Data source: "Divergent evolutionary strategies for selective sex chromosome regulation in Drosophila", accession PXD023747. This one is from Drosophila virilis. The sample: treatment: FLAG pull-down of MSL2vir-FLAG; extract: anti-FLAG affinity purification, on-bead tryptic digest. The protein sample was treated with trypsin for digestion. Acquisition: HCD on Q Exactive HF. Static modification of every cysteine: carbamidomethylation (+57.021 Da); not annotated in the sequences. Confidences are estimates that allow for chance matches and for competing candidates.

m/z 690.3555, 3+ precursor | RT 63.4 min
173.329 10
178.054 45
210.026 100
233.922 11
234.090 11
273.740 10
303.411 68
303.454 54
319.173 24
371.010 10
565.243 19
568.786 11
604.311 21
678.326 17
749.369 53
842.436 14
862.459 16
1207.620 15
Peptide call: FFKERDAELAIALMDGSR
Confidence in the match: high, 90%
Monoisotopic mass: 2068.0412 Da
Matched intensity: 34%
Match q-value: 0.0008
Protein: Uncharacterized protein, isoform A (Dvir\GJ23846, B4LY31)
Position in protein: 616-633
Organism: Drosophila virilis
Measured neutral mass: 2068.045 Da
Residues whose order the peaks leave open: F1-L9, M14-D15, G16-R18
Fragment matches:
173.329 10 n/a
178.054 45 n/a
210.026 100 n/a
233.922 11 n/a
234.090 11 n/a
273.740 10 n/a
303.411 68 n/a
303.454 54 n/a
319.173 24 y3
371.010 10 n/a
565.243 19 y5
568.786 11 b9++
604.311 21 b10++
678.326 17 y6
749.369 53 y7
842.436 14 n/a
862.459 16 y8
1207.620 15 b10